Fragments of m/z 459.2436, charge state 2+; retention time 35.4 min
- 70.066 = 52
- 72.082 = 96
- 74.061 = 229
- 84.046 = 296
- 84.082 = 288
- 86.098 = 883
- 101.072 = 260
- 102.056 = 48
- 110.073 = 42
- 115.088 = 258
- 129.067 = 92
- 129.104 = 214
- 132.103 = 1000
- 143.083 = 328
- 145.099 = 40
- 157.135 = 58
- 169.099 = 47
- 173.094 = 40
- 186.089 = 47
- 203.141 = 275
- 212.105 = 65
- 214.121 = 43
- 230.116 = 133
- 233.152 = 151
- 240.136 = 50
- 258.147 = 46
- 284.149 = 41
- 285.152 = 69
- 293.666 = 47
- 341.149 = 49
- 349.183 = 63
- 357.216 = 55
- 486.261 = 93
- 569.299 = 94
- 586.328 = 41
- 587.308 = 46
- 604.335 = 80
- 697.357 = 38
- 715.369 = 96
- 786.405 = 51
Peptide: AAANTQQTL 0.99
PTMs: none
Elemental formula: C37H64N12O15
Bonds covered: 4 of 8
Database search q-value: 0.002
Residues the ladder does not order: N4-Q7
Assigned peaks:
ion	m/z
T immonium	74.061
Q-NH3 immonium	84.046
L/I immonium	86.098
Q immonium	101.072
a2	115.088
y1	132.103
b2	143.083
int(AN)	186.089
int(TQ-H2O)	212.105
b3	214.121
int(TQ)	230.116
y2	233.152

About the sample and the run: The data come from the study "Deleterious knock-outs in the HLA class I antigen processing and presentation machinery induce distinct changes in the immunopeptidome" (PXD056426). Biological source: Homo sapiens. Conditions of this sample: strain: HAP1; material: cultured cells; extract: HLA class I immunopeptides (W6/32 immunoprecipitation). These are peptides measured without any protease digest. Which instrument and fragmentation? Q Exactive HF and HCD.